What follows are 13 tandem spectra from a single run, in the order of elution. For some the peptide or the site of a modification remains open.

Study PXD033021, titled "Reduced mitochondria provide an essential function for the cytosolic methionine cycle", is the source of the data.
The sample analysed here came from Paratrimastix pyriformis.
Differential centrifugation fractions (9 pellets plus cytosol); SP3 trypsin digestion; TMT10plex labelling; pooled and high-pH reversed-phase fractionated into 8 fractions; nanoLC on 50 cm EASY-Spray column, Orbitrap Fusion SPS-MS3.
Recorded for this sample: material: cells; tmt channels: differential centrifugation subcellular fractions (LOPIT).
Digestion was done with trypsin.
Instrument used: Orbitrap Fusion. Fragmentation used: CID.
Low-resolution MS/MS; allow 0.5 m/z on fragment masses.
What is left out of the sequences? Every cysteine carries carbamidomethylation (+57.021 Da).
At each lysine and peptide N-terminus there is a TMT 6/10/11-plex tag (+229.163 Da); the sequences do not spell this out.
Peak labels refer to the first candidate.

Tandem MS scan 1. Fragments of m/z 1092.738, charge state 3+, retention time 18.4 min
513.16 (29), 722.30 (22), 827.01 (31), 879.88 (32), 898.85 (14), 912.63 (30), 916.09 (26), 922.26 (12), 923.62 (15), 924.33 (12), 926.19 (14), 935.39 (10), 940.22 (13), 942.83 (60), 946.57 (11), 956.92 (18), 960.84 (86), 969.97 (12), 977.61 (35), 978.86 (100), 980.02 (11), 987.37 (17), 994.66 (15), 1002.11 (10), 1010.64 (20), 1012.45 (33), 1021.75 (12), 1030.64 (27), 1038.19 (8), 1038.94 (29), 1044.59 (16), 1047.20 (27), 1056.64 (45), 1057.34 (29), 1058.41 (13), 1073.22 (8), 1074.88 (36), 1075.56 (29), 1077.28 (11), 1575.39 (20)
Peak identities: nothing assigned
Top hit: unknown
Neutral mass: 3275.192 Da

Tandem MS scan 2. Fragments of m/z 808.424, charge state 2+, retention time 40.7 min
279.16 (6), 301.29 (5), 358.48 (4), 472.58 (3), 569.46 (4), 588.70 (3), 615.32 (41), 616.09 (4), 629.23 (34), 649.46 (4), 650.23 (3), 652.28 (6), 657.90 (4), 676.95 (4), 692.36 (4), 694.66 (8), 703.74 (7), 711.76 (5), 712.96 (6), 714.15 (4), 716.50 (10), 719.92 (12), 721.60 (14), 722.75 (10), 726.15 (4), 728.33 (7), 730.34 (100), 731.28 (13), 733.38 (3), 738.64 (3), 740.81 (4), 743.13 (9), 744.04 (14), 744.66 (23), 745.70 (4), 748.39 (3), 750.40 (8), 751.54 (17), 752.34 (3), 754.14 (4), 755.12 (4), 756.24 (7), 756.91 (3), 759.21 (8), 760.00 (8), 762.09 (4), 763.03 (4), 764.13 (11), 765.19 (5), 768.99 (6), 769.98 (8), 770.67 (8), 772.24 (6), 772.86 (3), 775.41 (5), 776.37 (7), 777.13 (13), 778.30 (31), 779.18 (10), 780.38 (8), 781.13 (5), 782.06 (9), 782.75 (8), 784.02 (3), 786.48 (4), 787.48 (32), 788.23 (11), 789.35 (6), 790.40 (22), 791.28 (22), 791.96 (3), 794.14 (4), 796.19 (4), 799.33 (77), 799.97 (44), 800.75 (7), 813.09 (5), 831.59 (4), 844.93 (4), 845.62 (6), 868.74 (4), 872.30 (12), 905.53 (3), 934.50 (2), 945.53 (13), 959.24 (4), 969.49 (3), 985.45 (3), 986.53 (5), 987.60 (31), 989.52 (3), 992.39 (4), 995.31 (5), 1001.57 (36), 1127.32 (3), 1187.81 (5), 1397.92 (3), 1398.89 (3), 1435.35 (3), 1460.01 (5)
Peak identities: 629.23 [y5] | 872.30 [y7 +SR] | 1001.57 [y8 +E] | 301.29 [b1 +A] | 615.32 [b4 +QAD] | 744.66 [b5 +E] | 831.59 [b6 +S] | 987.60 [b7 +R] | 721.60 [b11++] | 969.49 [b7-H2O] | 716.50 [a5] | 799.33 [precursor-H2O++] | 745.70 [b5 iso1]
Top hit: AQADESRPPPYR
Match confidence: 0.60
Runners-up: none in contention
Neutral mass: 1614.833 Da

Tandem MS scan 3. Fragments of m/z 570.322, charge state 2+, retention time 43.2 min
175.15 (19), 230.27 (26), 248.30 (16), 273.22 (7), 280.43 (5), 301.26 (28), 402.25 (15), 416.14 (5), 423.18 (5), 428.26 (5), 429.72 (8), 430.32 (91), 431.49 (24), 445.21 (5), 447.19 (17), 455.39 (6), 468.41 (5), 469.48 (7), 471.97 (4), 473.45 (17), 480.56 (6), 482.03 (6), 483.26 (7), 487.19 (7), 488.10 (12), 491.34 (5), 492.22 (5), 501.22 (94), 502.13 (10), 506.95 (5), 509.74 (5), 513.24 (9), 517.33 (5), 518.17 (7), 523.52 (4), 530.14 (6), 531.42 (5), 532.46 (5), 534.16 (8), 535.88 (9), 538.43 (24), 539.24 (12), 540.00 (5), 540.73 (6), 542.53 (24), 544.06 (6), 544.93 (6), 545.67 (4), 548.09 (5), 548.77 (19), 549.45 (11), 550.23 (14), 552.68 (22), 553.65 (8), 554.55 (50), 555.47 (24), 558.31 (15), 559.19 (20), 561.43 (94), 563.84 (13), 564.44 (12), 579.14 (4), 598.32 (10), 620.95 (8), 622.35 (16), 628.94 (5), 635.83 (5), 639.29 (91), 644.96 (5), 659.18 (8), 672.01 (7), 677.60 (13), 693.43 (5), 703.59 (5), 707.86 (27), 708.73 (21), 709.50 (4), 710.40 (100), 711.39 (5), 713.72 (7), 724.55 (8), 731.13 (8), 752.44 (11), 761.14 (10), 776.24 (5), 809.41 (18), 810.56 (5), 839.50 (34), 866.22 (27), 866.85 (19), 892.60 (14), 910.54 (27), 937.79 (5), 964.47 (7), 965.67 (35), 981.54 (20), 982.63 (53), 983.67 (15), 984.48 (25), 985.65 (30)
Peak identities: 175.15 [y1 +R] | 445.21 [y5] | 542.53 [y6 +P] | 639.29 [y7 +P] | 710.40 [y8 +A] | 839.50 [y9 +E] | 301.26 [b1 +A] | 430.32 [b2 +E] | 501.22 [b3 +A] | 598.32 [b4 +P] | 752.44 [b6 +PG] | 809.41 [b7 +G] | 965.67 [b9 +GV] | 428.26 [y5-NH3] | 622.35 [y7-NH3] | 693.43 [y8-NH3] | 483.26 [b3-H2O] | 273.22 [a1] | 402.25 [a2] | 473.45 [a3] | 561.43 [precursor-H2O++] | 431.49 [b2 iso1] | 502.13 [b3 iso1] | 711.39 [y8 iso1] | 810.56 [b7 iso1]
Top hit: AEAPPGGGVR
Match confidence: 0.99
Runners-up: none in contention
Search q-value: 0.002
Neutral mass: 1138.629 Da

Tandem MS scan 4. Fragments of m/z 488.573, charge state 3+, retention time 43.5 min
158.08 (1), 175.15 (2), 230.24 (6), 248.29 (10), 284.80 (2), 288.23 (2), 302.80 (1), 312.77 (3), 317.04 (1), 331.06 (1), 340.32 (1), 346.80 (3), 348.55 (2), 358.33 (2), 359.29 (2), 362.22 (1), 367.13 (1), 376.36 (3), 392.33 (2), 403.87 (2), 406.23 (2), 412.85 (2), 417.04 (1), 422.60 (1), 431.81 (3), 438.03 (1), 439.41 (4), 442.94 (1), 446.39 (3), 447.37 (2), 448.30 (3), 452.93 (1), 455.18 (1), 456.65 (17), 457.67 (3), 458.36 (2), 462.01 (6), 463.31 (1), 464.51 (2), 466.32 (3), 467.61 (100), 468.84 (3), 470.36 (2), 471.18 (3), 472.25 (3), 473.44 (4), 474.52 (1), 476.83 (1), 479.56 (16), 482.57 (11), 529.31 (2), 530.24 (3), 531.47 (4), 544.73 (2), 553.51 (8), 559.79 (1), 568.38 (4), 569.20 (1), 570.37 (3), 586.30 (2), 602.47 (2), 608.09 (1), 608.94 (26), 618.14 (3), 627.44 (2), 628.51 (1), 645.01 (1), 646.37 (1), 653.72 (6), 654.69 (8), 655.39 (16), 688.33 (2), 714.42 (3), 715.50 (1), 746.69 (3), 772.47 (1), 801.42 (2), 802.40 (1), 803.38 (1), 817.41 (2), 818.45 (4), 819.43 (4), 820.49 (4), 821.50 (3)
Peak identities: nothing assigned
Top hit: no reliable match
Neutral mass: 1462.697 Da

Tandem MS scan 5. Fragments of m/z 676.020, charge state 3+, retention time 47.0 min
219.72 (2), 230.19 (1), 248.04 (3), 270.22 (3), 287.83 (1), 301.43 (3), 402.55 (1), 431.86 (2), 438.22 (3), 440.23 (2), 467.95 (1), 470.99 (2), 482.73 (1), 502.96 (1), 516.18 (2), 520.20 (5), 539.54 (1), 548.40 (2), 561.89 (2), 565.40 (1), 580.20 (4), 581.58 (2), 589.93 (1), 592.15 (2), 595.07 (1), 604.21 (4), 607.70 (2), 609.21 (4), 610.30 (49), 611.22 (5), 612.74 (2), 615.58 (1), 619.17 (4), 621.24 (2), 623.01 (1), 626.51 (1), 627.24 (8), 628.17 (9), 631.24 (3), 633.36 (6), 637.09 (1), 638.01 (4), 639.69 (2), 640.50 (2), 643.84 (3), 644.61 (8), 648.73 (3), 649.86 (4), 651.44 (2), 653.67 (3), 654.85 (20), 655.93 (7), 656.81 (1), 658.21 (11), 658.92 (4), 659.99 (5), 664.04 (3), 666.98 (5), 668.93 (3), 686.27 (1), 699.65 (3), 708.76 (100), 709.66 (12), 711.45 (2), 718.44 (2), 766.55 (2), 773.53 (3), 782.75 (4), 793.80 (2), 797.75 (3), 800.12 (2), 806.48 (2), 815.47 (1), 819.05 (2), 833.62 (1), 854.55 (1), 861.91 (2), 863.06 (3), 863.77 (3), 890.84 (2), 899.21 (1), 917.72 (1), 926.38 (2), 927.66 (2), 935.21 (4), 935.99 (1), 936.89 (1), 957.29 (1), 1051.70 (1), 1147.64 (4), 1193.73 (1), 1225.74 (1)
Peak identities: 1147.64 [y10] | 708.76 [y12++ +LR] | 438.22 [b2 +AH] | 610.30 [b4 +GD] | 861.91 [b14++] | 658.21 [b11-H2O++] | 611.22 [b4 iso1]
Top hit: AHGDLRPANATFNQER
Match confidence: 0.55
Runners-up: none in contention
Neutral mass: 2025.038 Da

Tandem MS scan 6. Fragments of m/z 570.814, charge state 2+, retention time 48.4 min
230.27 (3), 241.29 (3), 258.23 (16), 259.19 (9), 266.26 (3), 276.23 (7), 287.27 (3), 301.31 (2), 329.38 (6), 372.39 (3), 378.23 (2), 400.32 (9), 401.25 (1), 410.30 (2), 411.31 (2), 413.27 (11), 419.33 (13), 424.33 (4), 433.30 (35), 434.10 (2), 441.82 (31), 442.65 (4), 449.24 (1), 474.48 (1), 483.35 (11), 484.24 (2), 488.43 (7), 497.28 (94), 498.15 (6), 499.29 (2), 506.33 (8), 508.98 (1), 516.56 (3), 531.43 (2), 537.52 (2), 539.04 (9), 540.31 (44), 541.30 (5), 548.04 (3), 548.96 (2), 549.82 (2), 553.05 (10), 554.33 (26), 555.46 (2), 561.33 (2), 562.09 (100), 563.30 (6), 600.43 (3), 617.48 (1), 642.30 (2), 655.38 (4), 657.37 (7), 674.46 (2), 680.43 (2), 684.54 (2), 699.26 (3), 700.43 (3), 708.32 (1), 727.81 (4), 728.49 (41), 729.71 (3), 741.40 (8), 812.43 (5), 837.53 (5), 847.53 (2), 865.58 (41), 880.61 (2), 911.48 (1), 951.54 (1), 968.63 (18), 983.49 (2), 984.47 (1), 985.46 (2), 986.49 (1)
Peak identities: 276.23 [y2 +QE] | 413.27 [y3 +H] | 812.43 [y8] | 329.38 [b1 +V] | 600.43 [b4 +IGT] | 657.37 [b5 +G] | 728.49 [b6 +A] | 865.58 [b7 +H] | 433.30 [b7++] | 497.28 [b8++ +Q] | 258.23 [y2-H2O] | 562.09 [precursor-H2O++]
Top hit: VIGTGAHQE
Match confidence: 0.98
Runners-up: none in contention
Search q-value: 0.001
Neutral mass: 1139.613 Da

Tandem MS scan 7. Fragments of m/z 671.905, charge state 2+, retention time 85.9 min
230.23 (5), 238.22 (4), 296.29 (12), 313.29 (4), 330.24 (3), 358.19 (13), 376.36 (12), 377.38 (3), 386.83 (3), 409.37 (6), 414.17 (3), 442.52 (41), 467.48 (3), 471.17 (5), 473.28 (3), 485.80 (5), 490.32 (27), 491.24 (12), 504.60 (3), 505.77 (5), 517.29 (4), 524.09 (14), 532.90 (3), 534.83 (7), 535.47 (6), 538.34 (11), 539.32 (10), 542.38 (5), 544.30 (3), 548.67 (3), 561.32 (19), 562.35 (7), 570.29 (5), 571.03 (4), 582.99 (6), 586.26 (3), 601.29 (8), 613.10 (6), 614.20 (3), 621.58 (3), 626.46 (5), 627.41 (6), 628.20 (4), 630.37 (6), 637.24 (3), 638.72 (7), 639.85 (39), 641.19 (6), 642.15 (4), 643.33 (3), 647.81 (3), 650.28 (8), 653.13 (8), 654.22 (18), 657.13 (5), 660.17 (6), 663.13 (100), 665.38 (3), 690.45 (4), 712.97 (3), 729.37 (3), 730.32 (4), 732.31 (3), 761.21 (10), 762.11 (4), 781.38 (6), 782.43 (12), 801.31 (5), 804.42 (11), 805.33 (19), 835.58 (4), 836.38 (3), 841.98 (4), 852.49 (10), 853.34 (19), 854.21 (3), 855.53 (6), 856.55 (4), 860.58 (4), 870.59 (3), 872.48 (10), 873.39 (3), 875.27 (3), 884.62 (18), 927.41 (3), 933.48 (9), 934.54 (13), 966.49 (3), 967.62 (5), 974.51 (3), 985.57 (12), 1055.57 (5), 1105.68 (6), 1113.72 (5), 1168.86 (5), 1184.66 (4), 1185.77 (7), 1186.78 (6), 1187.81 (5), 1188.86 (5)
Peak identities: 473.28 [y5] | 586.26 [y6 +L] | 730.32 [y8 +GS] | 872.48 [y10 +AA] | 985.57 [y11 +L] | 358.19 [b1 +Q] | 471.17 [b2 +L] | 542.38 [b3 +A] | 870.59 [b7] | 927.41 [b8 +G] | 1055.57 [b10 +GA] | 852.49 [b7-H2O] | 966.49 [b9-H2O] | 330.24 [a1] | 663.13 [precursor-H2O++] | 873.39 [y10 iso1]
Top hit: QLAAGSLGGALR
Match confidence: 0.90
Runners-up: none in contention
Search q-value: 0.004
Neutral mass: 1341.795 Da

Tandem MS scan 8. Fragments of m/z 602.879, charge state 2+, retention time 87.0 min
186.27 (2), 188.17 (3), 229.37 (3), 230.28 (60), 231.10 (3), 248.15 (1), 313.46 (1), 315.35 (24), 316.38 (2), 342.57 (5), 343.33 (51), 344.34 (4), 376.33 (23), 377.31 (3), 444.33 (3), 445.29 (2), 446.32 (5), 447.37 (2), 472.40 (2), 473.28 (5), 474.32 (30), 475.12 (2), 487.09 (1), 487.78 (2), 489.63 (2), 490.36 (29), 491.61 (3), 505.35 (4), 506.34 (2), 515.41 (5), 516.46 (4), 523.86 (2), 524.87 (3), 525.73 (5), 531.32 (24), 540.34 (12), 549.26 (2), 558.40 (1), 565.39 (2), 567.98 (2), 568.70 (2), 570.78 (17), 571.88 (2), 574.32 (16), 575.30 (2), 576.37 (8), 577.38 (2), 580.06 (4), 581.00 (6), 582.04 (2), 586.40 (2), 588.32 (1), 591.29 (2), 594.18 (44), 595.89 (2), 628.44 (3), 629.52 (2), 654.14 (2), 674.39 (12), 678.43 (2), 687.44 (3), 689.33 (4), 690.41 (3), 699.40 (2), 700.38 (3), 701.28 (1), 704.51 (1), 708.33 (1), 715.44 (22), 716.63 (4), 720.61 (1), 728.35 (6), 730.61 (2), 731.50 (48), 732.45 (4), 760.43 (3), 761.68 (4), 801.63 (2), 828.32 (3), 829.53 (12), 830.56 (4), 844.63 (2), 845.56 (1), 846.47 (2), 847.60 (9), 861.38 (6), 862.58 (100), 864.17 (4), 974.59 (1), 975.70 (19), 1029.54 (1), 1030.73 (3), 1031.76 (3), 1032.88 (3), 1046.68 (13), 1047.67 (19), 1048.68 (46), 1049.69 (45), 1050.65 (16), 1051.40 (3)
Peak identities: 376.33 [y1 +K] | 490.36 [y2 +N] | 674.39 [y4 +AI] | 731.50 [y5 +G] | 862.58 [y6 +M] | 343.33 [b1 +I] | 474.32 [b2 +M] | 531.32 [b3 +G] | 715.44 [b5 +AI] | 829.53 [b6 +N] | 473.28 [y2-NH3] | 315.35 [a1] | 446.32 [a2] | 574.32 [a4] | 687.44 [a5] | 594.18 [precursor-H2O++] | 377.31 [y1 iso1] | 475.12 [b2 iso1] | 716.63 [b5 iso1] | 732.45 [y5 iso1] | 830.56 [b6 iso1]
Top hit: IMGAINK
Match confidence: 0.55
Runners-up: none in contention
Neutral mass: 1203.743 Da

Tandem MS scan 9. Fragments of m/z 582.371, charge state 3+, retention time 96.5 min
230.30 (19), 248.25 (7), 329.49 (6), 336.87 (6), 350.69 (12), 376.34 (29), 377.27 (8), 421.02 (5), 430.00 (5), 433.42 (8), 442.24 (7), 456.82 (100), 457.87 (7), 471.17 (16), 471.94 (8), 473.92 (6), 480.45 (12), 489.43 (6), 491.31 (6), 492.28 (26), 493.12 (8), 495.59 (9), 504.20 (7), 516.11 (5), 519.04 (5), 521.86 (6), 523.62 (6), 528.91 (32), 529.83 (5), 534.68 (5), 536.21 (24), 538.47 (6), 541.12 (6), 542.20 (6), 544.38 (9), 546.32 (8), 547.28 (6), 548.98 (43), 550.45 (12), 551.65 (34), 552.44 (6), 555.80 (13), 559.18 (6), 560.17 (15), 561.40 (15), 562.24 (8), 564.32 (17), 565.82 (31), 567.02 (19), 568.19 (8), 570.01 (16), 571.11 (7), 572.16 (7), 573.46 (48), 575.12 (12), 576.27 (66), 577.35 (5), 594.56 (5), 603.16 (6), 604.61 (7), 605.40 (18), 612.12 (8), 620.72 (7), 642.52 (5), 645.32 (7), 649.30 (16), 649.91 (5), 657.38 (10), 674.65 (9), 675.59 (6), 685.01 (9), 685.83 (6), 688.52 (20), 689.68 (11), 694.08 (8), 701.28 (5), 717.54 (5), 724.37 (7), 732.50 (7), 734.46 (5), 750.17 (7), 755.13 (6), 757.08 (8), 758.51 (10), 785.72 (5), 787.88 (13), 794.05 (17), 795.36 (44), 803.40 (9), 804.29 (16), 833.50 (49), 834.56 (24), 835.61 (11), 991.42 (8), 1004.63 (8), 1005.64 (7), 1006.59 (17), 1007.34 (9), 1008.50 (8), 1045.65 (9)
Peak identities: 376.34 [y1 +K] | 536.21 [y2 +C] | 649.30 [y3 +L] | 833.50 [y5 +AI] | 1045.65 [y7 +PD] | 350.69 [b2++ +KL] | 456.82 [b4++ +PD] | 492.28 [b5++ +A] | 548.98 [b6++ +I] | 605.40 [b7++ +L] | 576.27 [precursor-H2O+++] | 377.27 [y1 iso1] | 834.56 [y5 iso1]
Top hit: KLPDAILCK
Match confidence: 0.60
Runners-up: none in contention
Neutral mass: 1744.091 Da

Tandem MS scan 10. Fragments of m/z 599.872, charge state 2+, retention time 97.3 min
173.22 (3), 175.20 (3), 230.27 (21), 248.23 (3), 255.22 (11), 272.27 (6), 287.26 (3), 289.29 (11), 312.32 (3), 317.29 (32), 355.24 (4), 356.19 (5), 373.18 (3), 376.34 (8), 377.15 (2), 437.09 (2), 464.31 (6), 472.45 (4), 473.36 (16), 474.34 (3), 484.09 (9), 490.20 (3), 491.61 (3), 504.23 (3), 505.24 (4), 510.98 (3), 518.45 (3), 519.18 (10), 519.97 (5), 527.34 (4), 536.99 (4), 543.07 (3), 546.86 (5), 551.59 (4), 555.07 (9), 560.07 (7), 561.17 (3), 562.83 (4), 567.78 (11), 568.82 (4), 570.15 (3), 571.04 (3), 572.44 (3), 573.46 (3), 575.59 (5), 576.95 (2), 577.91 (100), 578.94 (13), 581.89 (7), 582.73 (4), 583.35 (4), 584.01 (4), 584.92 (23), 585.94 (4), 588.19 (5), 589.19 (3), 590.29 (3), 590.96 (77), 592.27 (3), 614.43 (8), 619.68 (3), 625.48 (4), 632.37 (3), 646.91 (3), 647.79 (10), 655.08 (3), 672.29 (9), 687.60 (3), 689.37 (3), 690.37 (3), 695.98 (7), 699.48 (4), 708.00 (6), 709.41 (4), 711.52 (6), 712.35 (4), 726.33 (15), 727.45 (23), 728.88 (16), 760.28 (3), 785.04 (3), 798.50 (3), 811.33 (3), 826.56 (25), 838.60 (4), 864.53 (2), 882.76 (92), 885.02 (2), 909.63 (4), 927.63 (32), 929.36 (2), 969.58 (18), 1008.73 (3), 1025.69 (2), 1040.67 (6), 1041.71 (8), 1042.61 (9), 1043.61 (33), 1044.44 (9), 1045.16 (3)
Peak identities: 175.20 [y1 +R] | 272.27 [y2 +P] | 373.18 [y3 +T] | 882.76 [y8] | 317.29 [b1 +S] | 527.34 [b3 +PL] | 614.43 [b4 +S] | 727.45 [b5 +L] | 826.56 [b6 +V] | 927.63 [b7 +T] | 255.22 [y2-NH3] | 355.24 [y3-H2O] | 356.19 [y3-NH3] | 864.53 [y8-H2O] | 709.41 [b5-H2O] | 909.63 [b7-H2O] | 289.29 [a1] | 590.96 [precursor-H2O++]
Top hit: SPLSLVTPR
Match confidence: 0.90
Runners-up: none in contention
Neutral mass: 1197.729 Da

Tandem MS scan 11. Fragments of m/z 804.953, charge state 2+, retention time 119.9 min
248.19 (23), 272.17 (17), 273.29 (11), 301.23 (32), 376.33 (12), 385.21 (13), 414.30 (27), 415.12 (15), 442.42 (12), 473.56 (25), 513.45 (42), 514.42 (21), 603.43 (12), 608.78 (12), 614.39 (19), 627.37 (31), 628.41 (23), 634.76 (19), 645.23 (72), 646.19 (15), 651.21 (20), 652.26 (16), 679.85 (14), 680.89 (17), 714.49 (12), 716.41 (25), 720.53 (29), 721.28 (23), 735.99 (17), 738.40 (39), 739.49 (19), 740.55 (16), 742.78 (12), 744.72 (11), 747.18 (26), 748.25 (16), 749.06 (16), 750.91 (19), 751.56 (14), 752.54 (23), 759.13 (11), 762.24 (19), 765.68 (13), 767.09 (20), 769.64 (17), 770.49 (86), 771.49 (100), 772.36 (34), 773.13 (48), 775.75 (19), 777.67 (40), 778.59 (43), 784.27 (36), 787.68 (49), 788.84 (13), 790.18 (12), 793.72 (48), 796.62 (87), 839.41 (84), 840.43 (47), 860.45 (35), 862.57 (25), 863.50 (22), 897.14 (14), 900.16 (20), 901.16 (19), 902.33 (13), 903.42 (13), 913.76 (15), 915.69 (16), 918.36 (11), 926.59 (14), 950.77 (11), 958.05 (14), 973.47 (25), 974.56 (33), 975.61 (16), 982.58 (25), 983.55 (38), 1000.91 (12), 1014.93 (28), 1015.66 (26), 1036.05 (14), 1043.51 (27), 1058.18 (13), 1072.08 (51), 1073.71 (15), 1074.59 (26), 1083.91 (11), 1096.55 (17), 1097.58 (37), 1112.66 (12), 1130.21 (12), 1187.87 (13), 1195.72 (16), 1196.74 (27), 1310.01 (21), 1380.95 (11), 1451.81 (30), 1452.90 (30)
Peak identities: 770.49 [y6] | 982.58 [y8 +PD] | 1096.55 [y9 +N] | 1195.72 [y10 +V] | 301.23 [b1 +A] | 414.30 [b2 +L] | 513.45 [b3 +V] | 627.37 [b4 +N] | 839.41 [b6 +PD] | 1073.71 [b8 +YA] | 840.43 [b6 iso1]
Top hit: ALVNPDYALFTR
Match confidence: 0.35
Runners-up: none in contention
Neutral mass: 1607.891 Da

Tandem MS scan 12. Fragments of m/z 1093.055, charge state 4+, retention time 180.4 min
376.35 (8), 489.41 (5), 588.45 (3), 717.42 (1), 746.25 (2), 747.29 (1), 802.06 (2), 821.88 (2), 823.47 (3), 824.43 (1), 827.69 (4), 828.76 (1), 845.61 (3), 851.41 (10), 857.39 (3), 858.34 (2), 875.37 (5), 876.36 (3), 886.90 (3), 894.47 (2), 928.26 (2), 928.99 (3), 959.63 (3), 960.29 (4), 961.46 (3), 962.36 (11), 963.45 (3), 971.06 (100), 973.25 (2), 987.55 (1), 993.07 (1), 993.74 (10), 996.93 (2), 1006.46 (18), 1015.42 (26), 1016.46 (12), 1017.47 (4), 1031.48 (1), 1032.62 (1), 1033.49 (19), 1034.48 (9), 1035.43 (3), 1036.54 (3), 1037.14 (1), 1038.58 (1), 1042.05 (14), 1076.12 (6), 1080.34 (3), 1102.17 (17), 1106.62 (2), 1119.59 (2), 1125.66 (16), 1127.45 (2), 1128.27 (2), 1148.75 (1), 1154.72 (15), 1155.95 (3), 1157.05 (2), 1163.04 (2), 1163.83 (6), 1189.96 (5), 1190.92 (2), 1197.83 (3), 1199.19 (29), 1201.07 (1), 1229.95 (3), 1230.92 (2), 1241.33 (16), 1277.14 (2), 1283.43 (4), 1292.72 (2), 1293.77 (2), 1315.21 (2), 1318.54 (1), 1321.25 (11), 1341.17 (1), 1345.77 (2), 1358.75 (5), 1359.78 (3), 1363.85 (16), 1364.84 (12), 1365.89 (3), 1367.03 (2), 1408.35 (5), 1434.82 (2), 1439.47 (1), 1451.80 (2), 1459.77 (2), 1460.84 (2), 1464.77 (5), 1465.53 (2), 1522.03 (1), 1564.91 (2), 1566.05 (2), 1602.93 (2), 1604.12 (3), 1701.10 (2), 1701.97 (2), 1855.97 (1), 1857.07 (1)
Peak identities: nothing assigned
Top hit: no reliable match
Neutral mass: 4368.191 Da

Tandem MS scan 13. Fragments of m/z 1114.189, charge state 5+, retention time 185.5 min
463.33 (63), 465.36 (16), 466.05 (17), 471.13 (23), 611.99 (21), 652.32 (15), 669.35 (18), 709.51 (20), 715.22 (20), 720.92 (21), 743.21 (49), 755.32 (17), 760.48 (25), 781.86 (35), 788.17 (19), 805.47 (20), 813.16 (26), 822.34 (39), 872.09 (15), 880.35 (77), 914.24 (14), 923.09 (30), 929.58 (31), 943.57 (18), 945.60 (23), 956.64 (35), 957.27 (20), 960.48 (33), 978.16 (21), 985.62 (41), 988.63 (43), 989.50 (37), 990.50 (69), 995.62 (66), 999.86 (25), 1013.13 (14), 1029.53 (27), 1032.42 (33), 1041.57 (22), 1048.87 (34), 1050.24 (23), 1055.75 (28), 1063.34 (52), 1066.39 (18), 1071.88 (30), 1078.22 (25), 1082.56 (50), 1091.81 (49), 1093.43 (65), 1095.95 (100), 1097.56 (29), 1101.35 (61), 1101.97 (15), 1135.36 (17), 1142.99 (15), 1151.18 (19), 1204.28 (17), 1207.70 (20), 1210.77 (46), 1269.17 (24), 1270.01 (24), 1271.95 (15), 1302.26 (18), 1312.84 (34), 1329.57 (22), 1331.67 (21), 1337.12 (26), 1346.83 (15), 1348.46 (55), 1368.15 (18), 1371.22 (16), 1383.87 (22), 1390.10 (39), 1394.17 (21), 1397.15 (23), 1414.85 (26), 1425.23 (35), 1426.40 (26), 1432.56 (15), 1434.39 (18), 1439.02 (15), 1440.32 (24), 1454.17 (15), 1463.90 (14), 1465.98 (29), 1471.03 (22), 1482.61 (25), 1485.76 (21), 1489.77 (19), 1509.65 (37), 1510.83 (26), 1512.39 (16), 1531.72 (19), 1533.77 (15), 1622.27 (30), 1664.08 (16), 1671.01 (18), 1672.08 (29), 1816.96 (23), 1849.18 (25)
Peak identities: nothing assigned
Top hit: no confident match
Neutral mass: 5565.909 Da